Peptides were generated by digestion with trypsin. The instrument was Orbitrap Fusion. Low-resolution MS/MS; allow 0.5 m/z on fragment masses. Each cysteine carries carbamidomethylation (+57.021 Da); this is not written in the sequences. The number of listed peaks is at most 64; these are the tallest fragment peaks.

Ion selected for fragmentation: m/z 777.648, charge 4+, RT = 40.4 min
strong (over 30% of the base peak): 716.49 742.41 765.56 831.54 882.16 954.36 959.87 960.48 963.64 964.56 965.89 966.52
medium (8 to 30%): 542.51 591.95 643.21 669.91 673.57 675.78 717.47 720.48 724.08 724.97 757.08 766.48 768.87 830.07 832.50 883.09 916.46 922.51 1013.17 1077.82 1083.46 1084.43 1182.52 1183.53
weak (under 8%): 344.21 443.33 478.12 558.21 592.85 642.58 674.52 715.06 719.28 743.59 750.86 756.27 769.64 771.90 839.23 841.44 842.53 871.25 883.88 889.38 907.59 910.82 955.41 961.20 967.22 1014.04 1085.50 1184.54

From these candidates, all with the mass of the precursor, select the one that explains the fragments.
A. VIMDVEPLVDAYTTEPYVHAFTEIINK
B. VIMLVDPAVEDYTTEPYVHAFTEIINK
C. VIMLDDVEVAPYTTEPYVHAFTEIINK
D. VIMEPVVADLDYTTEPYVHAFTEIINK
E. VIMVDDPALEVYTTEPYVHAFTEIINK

Candidate E.

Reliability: 99%
Peak identities: y12^2+ (716.49); y14^2+ (831.54); y15^2+ (882.16); y16^2+ (963.64); y17^2+ (1013.17); y17^3+ (675.78); y25^3+ (965.89); b3 (344.21); b4 (443.33); b5 (558.21); b8 (841.44); b9 (954.36); b10 (1083.46); b11 (1182.52); b11^2+ (591.95); b13^2+ (724.08); b14-18^2+ (765.56); b15-18^2+ (830.07); b17-18^2+ or y25-18^3+ (959.87); y18^2+ or b19-18^2+ (1077.82); b8 isotope (842.53); b9 isotope (955.41); b10 isotope (1084.43); b11 isotope (1183.53)